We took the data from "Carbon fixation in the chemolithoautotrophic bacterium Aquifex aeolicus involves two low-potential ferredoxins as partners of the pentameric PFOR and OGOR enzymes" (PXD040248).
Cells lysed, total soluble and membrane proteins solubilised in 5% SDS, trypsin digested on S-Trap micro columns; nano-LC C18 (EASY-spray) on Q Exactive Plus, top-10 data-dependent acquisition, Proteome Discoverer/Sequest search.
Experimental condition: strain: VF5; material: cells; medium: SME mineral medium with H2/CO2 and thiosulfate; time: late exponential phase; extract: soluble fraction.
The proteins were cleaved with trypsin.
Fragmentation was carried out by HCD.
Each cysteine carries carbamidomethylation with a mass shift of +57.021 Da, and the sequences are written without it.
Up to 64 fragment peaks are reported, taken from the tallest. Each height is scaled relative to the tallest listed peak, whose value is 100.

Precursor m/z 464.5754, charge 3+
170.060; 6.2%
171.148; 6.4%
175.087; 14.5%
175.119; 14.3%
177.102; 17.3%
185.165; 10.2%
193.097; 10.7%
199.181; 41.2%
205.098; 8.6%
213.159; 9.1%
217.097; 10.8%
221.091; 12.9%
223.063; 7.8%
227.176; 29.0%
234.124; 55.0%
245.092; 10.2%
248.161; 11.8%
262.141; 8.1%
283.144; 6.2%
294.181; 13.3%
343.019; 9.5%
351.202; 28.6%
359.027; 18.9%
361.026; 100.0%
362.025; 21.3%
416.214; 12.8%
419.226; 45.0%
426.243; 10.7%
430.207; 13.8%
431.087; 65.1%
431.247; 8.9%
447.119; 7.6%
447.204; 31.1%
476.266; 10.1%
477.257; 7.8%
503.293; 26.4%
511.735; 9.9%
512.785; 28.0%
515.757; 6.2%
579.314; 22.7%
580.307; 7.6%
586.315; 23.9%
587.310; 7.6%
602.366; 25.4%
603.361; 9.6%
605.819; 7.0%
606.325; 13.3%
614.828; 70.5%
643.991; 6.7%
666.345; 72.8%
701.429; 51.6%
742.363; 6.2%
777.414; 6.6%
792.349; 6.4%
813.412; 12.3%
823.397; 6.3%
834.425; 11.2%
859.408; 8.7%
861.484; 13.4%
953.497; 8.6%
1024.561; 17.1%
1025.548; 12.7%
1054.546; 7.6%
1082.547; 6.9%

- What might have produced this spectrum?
  YGFYVRPNFTK [99%]

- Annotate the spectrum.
  248.161,y2
606.325,y5
861.484,y7
431.247,y7++
1024.561,y8
512.785,y8++
586.315,y9++
614.828,y10++
221.091,b2
605.819,y10-H2O++
193.097,a2

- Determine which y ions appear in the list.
  y2, y5, y7, y8, y9 and y10.

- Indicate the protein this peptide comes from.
  Uncharacterized protein aq_243 (aq_243, O66606), residues 392 to 402.